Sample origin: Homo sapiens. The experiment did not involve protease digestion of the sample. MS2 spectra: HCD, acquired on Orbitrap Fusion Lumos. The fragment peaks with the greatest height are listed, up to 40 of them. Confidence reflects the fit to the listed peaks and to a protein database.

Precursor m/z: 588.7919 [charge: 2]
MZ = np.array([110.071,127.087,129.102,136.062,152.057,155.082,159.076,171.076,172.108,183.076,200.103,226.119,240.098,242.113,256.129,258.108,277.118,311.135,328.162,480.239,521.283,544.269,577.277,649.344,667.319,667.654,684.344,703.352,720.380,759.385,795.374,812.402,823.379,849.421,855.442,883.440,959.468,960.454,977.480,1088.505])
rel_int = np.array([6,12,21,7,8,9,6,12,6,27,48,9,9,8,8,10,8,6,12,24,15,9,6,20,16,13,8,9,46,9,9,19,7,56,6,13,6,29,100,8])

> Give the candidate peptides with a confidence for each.
AQQEAQRAQF - confident

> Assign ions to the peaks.
521.283 y4, 649.344 y5, 720.380 y6, 849.421 y7, 977.480 y8, 200.103 b2, 328.162 b3, 812.402 b7, 883.440 b8, 277.118 y2-NH3, 703.352 y6-NH3, 959.468 y8-H2O, 960.454 y8-NH3, 480.239 y8-H2O++, 1088.505 y9-NH3, 544.269 y9-H2O++, 183.076 b2-NH3, 311.135 b3-NH3, 795.374 b7-NH3, 172.108 a2, 855.442 a8, 240.098 internal QE-H2O, 258.108 internal QE

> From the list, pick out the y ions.
y4, y5, y6, y7 and y8.

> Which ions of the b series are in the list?
b2, b3, b7 and b8.

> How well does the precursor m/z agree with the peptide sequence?
Calc. m/z 588.7914, error +0.8 ppm.

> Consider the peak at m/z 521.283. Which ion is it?
The annotation at m/z 521.283 is y4, which stands for the last 4 residues (RAQF), charge 1+.